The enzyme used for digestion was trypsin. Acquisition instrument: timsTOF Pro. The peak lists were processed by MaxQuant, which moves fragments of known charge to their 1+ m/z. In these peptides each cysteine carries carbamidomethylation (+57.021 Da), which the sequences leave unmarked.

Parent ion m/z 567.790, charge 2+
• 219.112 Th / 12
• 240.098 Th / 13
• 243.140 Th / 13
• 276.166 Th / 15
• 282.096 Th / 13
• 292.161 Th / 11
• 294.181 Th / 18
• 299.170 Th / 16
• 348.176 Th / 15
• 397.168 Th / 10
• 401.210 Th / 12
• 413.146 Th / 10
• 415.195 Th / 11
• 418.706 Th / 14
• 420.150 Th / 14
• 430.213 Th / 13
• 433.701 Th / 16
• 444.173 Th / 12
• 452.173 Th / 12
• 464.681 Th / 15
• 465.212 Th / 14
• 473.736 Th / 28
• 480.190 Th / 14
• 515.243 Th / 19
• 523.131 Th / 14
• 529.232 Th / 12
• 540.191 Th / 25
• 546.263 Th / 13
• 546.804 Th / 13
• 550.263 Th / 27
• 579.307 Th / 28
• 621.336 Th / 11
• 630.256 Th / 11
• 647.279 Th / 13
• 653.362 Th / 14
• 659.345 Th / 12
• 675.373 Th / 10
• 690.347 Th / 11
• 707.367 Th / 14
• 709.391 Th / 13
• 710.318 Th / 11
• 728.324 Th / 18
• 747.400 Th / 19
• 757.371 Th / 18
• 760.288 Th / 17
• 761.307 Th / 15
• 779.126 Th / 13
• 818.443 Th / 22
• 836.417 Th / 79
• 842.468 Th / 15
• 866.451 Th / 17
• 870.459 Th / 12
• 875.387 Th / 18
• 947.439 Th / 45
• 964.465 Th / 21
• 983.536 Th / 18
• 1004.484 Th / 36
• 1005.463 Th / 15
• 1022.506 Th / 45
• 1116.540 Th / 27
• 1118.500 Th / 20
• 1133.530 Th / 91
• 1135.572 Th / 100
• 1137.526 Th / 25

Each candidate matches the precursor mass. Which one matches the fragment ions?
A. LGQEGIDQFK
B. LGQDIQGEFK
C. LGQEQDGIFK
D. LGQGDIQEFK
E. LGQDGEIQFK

C
Totals of matched b and y ions: 6 for A, 5 for B, 8 for C, 5 for D and 5 for E.

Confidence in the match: 99%
Interpreted peaks:
294.181	y2
299.170	b3
418.706	y7^2
473.736	y8-H2O^2
579.307	y5
690.347	y6-NH3
707.367	y6
710.318	b7-H2O
728.324	b7
836.417	y7
947.439	y8-NH3
964.465	y8
1004.484	y9-NH3